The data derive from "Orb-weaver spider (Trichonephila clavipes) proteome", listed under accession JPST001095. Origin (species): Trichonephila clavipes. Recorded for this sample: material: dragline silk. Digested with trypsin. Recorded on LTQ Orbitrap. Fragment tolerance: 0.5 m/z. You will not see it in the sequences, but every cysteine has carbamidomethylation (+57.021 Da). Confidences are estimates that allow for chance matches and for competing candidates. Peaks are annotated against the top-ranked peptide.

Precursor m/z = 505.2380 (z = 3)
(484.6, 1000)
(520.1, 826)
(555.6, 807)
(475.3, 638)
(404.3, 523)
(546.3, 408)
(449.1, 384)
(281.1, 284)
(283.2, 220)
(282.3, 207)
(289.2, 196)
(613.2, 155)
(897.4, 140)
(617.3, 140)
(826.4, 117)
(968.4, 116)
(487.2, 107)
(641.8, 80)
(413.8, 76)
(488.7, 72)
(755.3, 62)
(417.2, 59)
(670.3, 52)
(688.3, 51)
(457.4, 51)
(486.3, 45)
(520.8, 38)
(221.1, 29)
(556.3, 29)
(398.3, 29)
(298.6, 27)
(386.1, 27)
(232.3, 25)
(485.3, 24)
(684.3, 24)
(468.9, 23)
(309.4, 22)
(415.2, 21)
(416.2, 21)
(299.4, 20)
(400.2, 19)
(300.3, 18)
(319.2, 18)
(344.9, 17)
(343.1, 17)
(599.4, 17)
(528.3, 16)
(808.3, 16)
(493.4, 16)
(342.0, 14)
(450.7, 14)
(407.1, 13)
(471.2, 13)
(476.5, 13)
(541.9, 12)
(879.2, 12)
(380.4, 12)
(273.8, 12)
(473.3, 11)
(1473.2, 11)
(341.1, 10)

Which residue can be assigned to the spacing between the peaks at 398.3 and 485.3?
Measured gap 87.0 versus residue mass 87.0: a match to serine (S).

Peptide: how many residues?
19 residues.

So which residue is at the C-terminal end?
Residue: arginine (R).

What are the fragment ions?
[(232.3, "y2 +GR"), (289.2, "y3 +G"), (404.3, "y4 +D"), (475.3, "y5 +A"), (546.3, "y6 +A"), (617.3, "y7 +A"), (309.4, "y7++"), (688.3, "y8 +A"), (487.2, "y12++"), (398.3, "b5"), (485.3, "b6 +S"), (684.3, "b9 +GAA"), (755.3, "b10 +A"), (826.4, "b11 +A"), (413.8, "b11++"), (897.4, "b12 +A"), (449.1, "b12++"), (968.4, "b13 +A"), (484.6, "b13++"), (520.1, "b14++ +A"), (555.6, "b15++ +A"), (641.8, "b17++ +DG"), (613.2, "b8 or b16++"), (476.5, "y5 isotope")]

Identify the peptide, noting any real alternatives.
GPGGESGAAAAAAAADGGR (prob. 0.99)

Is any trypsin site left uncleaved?
None were missed.

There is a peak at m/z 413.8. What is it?
The ion b11++ gives the peak at m/z 413.8; it corresponds to the first 11 residues (GPGGESGAAAA), charge 2+.